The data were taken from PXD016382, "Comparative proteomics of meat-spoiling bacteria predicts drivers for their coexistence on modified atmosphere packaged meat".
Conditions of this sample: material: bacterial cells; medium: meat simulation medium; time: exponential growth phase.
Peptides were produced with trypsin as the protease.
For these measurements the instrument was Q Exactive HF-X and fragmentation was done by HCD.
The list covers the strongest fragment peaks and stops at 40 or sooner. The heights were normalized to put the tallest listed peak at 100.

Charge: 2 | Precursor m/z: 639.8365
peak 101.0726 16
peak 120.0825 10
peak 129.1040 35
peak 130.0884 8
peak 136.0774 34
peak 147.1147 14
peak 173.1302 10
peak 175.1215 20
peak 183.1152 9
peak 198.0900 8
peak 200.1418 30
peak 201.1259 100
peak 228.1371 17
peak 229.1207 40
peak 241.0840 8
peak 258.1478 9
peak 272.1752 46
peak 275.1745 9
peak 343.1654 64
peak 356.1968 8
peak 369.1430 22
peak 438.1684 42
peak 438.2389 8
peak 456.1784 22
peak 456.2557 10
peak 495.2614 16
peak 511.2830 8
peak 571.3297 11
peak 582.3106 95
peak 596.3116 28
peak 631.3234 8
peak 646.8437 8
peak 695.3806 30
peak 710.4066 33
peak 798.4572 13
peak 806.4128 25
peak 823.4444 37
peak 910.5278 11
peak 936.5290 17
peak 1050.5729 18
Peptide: [Gln->pyro-Glu]-QEQSLKPFYR, 0.99
PTMs: cyclisation to pyroglutamate on the N-terminus; Molecular formula: C59H87N15O17; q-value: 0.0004; Measured neutral mass: 1277.658 Da; Order taken from the database: Q1-E2, P7-Y9
Matched peaks: {"y1": 175.1215, "y4": 582.3106, "y5": 710.4066, "y7": 910.5278, "b2": 241.0840, "b3": 369.1430, "b4": 456.1784, "y8-17^2+": 511.2830, "b4-18": 438.1684, "precursor-17^2+": 631.3234, "imm. Q": 101.0726, "imm. F": 120.0825, "imm. Y": 136.0774}
Likely co-fragmented peptide: DINIQVTGYQK [z=2] - y1 147.1147, b2 229.1207, y2 275.1745, b3 343.1654, y3 438.2389, y4 495.2614, y5 596.3116, y6 695.3806, y7 823.4444, y8 936.5290, y9 1050.5729